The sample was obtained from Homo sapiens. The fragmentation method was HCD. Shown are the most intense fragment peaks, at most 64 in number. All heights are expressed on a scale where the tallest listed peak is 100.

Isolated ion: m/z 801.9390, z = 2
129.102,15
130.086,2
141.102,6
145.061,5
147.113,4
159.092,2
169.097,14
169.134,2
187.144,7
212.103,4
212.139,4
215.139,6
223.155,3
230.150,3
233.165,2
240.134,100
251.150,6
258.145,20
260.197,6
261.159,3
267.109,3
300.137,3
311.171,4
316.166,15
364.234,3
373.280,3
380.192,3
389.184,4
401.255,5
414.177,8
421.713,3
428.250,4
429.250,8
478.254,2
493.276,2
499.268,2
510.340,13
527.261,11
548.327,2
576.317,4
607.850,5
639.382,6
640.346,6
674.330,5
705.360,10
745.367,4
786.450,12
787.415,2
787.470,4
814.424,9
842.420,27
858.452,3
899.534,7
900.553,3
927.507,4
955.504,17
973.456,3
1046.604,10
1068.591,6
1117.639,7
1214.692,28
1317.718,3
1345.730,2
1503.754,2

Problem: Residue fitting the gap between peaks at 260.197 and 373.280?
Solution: Taking the difference yields 113.083, in agreement with leucine or isoleucine (L/I), residue mass 113.084.

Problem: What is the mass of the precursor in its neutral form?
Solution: 1601.863 Da [(m/z − 1.00728) × 2].

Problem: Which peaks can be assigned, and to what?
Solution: 147.11 -> y1 | 260.20 -> y2 | 373.28 -> y3 | 510.34 -> y4 | 639.38 -> y5 | 786.45 -> y6 | 899.53 -> y7 | 1046.60 -> y8 | 1117.64 -> y9 | 1214.69 -> y10 | 607.85 -> y10(2+) | 1345.73 -> y11 | 145.06 -> b1 | 258.15 -> b2 | 389.18 -> b3 | 129.10 -> y1-H2O | 130.09 -> y1-NH3 | 240.13 -> b2-H2O | 230.15 -> a2 | 141.10 -> PA-CO internal | 169.10 -> PA internal | 223.16 -> HI-CO internal | 233.17 -> FI-CO internal | 251.15 -> HI internal | 261.16 -> FI internal | 267.11 -> EH internal | 300.14 -> MPA internal | 316.17 -> PAF internal | 364.23 -> HII internal | 380.19 -> EHI internal | 414.18 -> FEH internal | 429.25 -> PAFI internal | 493.28 -> EHII internal | 527.26 -> IFEH internal | 576.32 -> PAFIF internal | 705.36 -> PAFIFE internal

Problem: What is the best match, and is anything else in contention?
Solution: [+43.0058]-TIMPAFIFEHIIK (prob. 99%)